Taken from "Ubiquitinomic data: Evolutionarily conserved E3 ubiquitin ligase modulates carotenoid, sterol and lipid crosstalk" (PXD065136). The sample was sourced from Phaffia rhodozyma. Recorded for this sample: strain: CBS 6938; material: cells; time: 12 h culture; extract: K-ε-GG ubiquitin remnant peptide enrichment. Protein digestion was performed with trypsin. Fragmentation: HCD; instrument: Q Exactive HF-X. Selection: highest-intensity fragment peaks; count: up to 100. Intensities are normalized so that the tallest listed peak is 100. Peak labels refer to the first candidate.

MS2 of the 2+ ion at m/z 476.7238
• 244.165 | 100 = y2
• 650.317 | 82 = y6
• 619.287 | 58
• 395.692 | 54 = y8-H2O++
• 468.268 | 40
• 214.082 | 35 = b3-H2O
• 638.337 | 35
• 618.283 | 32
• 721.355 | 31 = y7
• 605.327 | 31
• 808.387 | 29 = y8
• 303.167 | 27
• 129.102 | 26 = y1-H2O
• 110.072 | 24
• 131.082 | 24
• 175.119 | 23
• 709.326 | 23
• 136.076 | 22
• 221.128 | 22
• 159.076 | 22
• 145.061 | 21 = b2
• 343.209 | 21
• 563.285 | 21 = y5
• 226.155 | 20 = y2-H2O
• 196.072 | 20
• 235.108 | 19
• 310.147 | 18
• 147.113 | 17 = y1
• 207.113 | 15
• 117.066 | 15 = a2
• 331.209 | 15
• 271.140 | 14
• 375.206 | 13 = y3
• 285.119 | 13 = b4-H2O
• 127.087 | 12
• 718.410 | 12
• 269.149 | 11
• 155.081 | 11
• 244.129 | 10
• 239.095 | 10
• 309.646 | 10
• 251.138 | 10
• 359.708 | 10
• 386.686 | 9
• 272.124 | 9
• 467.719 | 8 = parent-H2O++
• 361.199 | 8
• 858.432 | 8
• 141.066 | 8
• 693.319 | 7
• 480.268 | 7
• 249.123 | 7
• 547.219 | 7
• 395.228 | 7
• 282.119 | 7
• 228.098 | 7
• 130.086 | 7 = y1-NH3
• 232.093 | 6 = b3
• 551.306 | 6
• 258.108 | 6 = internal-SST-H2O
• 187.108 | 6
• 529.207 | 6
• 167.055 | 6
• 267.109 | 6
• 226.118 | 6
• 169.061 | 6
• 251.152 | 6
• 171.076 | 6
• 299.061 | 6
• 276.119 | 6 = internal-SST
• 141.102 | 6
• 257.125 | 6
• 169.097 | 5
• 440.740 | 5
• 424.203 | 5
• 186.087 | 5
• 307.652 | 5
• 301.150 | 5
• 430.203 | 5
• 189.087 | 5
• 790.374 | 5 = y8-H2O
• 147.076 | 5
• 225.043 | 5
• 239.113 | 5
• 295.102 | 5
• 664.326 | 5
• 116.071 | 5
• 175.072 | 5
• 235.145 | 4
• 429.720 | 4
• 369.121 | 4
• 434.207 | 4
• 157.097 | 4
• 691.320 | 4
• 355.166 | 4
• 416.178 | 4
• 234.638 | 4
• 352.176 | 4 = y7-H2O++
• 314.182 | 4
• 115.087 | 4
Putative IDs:
1. GSSASSTMPK, 0.99
PTMs: none | Chemical formula: C37H65N11O16S | Calculated mass: 951.4331 Da | Error: -0.1 ppm | Explained intensity: 37% | Bond coverage: 7 of 9 | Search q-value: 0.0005
Likely co-fragmented peptide: YAIHHGVR, 2+, precursor 476.76. Ions: 175.119 y1, 235.108 b2, 331.209 y3, 468.268 y4, 605.327 y5, 718.410 y6